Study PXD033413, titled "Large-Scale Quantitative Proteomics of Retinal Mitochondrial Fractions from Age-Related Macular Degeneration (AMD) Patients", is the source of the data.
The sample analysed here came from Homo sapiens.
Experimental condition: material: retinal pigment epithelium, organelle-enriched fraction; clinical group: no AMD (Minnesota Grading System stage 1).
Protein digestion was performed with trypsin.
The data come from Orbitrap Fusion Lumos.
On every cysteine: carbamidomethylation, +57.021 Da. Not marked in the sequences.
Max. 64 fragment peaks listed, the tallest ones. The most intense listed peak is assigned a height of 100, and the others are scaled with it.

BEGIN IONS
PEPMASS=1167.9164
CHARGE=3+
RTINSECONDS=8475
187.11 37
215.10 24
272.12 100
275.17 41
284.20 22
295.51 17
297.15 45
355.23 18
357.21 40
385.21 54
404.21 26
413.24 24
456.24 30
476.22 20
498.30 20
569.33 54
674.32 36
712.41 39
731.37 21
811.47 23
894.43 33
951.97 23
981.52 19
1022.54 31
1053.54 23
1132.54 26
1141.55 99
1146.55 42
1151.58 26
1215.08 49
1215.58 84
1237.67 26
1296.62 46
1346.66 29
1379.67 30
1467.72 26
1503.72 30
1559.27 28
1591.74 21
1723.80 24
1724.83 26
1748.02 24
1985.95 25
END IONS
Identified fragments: y3 = 275.17 | y4 = 404.21 | y7 = 731.37 | y8 = 894.43 | y9 = 1022.54 | y10 = 1151.58 | y12 = 1379.67 | y15 = 1723.80 | y17 = 1985.95 | y20^2 = 1141.55 | y21^2 = 1215.08 | y22^2 = 1296.62 | y27^2 = 1559.27 | b2 = 215.10 | b3 = 272.12 | b4 = 385.21 | b5 = 498.30 | b6 = 569.33 | b8 = 811.47 | y14-NH3 = 1591.74 | y20-H2O^2 = 1132.54 | a2 = 187.11 | a4 = 357.21 | internal-GIL = 284.20 | internal-PAQ = 297.15 | internal-GILA = 355.23 | internal-ALEV = 413.24 | internal-PAQYVD = 674.32 | y21^2 M+1 = 1215.58
Best candidate: DVGILALEVYFPAQYVDQTDLEKYNNVEAGK, near certain
Mods: none
Calculated mass: 3500.7351 Da
Mass error: -2.2 ppm
Intensity explained: 75%
Cleavages seen: 18 of 30
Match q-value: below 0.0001
From protein: Hydroxymethylglutaryl-CoA synthase, mitochondrial (HMGCS2, P54868)
Protein positions: 53-83
Measured neutral mass: 3500.727 Da